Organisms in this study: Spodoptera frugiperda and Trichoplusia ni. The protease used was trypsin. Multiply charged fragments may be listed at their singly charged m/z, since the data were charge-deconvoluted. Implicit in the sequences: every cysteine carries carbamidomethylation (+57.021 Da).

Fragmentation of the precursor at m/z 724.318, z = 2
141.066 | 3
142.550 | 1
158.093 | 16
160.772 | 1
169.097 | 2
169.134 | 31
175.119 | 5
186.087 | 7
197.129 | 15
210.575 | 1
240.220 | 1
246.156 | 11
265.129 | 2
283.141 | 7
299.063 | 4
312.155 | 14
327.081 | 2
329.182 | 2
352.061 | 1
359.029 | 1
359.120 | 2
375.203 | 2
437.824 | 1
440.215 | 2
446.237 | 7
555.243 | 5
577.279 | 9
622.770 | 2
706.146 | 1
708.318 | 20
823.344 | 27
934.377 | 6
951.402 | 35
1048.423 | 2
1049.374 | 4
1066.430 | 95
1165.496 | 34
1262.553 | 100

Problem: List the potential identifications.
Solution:
1. NAPVDQDMMAEAR: 0.99

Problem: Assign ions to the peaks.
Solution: [(175.119, "y1"), (246.156, "y2"), (375.203, "y3"), (446.237, "y4"), (577.279, "y5"), (708.318, "y6"), (823.344, "y7"), (951.402, "y8"), (1066.430, "y9"), (1165.496, "y10"), (1262.553, "y11"), (186.087, "b2"), (283.141, "b3"), (934.377, "y8-17"), (1048.423, "y9-18"), (622.770, "y11-18(2+)"), (265.129, "b3-18"), (158.093, "a2"), (169.097, "internal-AP"), (169.134, "internal-PV-28"), (197.129, "internal-PV"), (312.155, "internal-PVD"), (359.120, "internal-DQD"), (440.215, "internal-PVDQ"), (555.243, "internal-PVDQD")]

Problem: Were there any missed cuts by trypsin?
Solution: None.

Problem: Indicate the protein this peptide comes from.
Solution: Protein detached (LOC118277991, A0A9R0E073, Spodoptera frugiperda), residues 3897 to 3909 (other genes whose proteins hold it: 2).

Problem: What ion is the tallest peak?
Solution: The signal at m/z 1262.553 corresponds to y11, namely the last 11 residues (PVDQDMMAEAR), charge 1+.

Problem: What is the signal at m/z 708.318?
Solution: At m/z 708.318: y6, corresponding to the last 6 residues (MMAEAR), charge 1+.